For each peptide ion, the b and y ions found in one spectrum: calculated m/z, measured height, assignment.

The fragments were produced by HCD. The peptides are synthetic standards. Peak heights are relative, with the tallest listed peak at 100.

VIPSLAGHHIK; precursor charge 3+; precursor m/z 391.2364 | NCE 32
147.113 = 64 y1; 199.132 = 4 y3++; 213.160 = 58 b2; 260.197 = 33 y2; 296.172 = 3 y5++
331.690 = 22 y6++; 388.232 = 15 y7++; 397.256 = 72 y3; 431.748 = 35 y8++; 480.275 = 63 y9++
534.315 = 17 y4; 591.336 = 47 y5; 662.373 = 95 y6; 775.446 = 54 b8; 862.489 = 100 y8
959.542 = 3 y9

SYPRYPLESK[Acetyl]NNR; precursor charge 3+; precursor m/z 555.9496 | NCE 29
251.103 = 6 b2; 289.162 = 1 y2; 330.675 = 2 y5++; 403.205 = 5 y3; 573.310 = 2 y4
659.847 = 1 y10++; 660.342 = 12 y5; 667.320 = 3 b5; 708.373 = 100 y11++; 789.385 = 7 y6
877.457 = 2 b7; 999.522 = 1 y8; 1006.499 = 1 b8; 1162.585 = 1 y9

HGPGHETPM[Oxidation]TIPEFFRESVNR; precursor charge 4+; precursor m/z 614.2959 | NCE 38
175.119 = 20 y1; 195.088 = 25 b2; 243.614 = 28 b5++; 289.162 = 1 y2; 292.140 = 5 b3
308.135 = 26 b6++; 349.162 = 22 b4; 358.659 = 14 b7++; 388.230 = 1 y3; 407.186 = 3 b8++
427.551 = 4 y10+++; 454.241 = 1 y7++; 475.262 = 9 y4; 480.703 = 9 b9++; 486.221 = 23 b5
527.775 = 22 y8++; 580.291 = 7 y14+++; 592.296 = 6 y9++; 604.305 = 7 y5; 615.263 = 10 b6
640.823 = 100 y10++; 697.365 = 19 y11++; 716.311 = 12 b7; 747.889 = 38 y12++; 821.406 = 7 y13++
869.933 = 7 y14++; 1280.638 = 3 y10

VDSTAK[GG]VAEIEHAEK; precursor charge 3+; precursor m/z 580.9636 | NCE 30
147.113 = 19 y1; 215.103 = 75 b2; 276.155 = 10 y2; 302.135 = 9 b3; 347.193 = 18 y3
363.693 = 13 y6++; 403.182 = 4 b4; 428.214 = 5 y7++; 463.733 = 12 y8++; 484.251 = 32 y4
513.267 = 7 y9++; 613.294 = 36 y5; 634.336 = 37 y10++; 669.854 = 44 y11++; 697.849 = 5 b12++
716.357 = 20 b6; 720.378 = 23 y12++; 726.378 = 43 y6; 763.894 = 66 y13++; 815.426 = 5 b7
821.408 = 77 y14++; 855.421 = 51 y7; 926.458 = 100 y8; 1025.526 = 61 y9; 1267.664 = 7 y10

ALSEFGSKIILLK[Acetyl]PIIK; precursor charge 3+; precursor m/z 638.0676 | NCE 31
147.113 = 10 y1; 185.128 = 29 b2; 260.197 = 11 y2; 272.160 = 6 b3; 373.281 = 1 y3
377.265 = 5 y6++; 401.203 = 2 b4; 433.807 = 3 y7++; 470.334 = 55 y4; 640.439 = 40 y5
654.455 = 2 y11++; 682.966 = 9 y12++; 753.523 = 38 y6; 756.500 = 34 y13++; 820.420 = 11 b8
821.021 = 15 y14++; 864.537 = 100 y15++; 866.607 = 47 y7; 921.079 = 2 y16++; 933.504 = 26 b9
979.691 = 30 y8; 1046.588 = 12 b10; 1092.776 = 14 y9; 1159.672 = 3 b11; 1220.870 = 2 y10

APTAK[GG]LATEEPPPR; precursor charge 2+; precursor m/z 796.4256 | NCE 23
270.145 = 4 b3; 341.182 = 9 b4; 369.224 = 16 y3; 466.277 = 100 y4; 583.320 = 28 b5
595.320 = 24 y5; 626.338 = 7 y10++; 661.857 = 12 y11++; 696.404 = 41 b6; 712.381 = 20 y12++
724.362 = 13 y6; 760.907 = 23 y13++; 767.441 = 27 b7; 825.410 = 37 y7; 868.489 = 11 b8
896.447 = 56 y8; 997.531 = 19 b9; 1009.531 = 45 y9; 1126.574 = 77 b10; 1223.627 = 11 b11
1251.669 = 11 y10; 1322.706 = 6 y11; 1423.754 = 6 y12

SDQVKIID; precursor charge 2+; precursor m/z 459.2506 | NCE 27
134.045 = 100 y1; 203.066 = 36 b2; 247.129 = 37 y2; 331.125 = 20 b3; 336.190 = 2 b6++
358.221 = 9 y6++; 360.213 = 2 y3; 392.732 = 4 b7++; 415.735 = 2 y7++; 430.193 = 20 b4
488.308 = 56 y4; 558.288 = 11 b5; 587.376 = 35 y5; 671.372 = 74 b6; 715.435 = 20 y6
784.456 = 15 b7; 830.462 = 2 y7

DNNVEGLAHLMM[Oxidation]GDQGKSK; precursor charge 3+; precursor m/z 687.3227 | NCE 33
147.113 = 33 y1; 230.077 = 98 b2; 234.145 = 26 y2; 344.120 = 52 b3; 443.188 = 11 b4
547.320 = 31 y5; 624.297 = 32 y11++; 659.816 = 27 y12++; 719.368 = 8 y7; 744.869 = 82 y14++
809.390 = 100 y15++; 858.924 = 24 y16++; 915.945 = 27 y17++; 997.444 = 18 y9

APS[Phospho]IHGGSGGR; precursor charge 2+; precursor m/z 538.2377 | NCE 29
169.097 = 11 b2; 175.119 = 4 y1; 289.162 = 3 y3; 314.152 = 60 y7++; 336.096 = 7 b3
370.694 = 62 y8++; 376.194 = 9 y4; 433.215 = 10 y5; 454.193 = 23 y9++; 490.237 = 100 y6
502.719 = 16 y10++; 586.238 = 5 b5; 627.296 = 81 y7; 740.380 = 65 y8; 907.378 = 5 y9

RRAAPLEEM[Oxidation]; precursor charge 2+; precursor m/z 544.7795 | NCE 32
166.053 = 45 y1; 228.146 = 3 b4++; 276.672 = 4 b5++; 295.096 = 10 y2; 313.210 = 5 b2
333.214 = 16 b6++; 384.247 = 9 b3; 397.735 = 95 b7++; 424.138 = 3 y3; 455.284 = 14 b4
462.257 = 100 b8++; 634.275 = 17 y5; 665.421 = 8 b6; 705.312 = 4 y6; 794.463 = 16 b7
923.506 = 11 b8

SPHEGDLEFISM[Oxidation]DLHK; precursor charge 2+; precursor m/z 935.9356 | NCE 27
185.092 = 1 b2; 284.172 = 9 y2; 322.151 = 7 b3; 397.256 = 7 y3; 451.194 = 7 b4
512.283 = 1 y4; 623.242 = 3 b6; 736.326 = 3 b7; 746.350 = 9 y6; 775.364 = 1 y13++
843.893 = 100 y14++; 859.434 = 3 y7; 862.883 = 3 b15++; 865.369 = 4 b8; 892.420 = 3 y15++
1006.503 = 4 y8; 1012.437 = 3 b9; 1125.521 = 4 b10; 1135.545 = 4 y9; 1248.629 = 4 y10
1420.678 = 7 y12; 1474.615 = 1 b13; 1549.720 = 4 y13; 1686.779 = 1 y14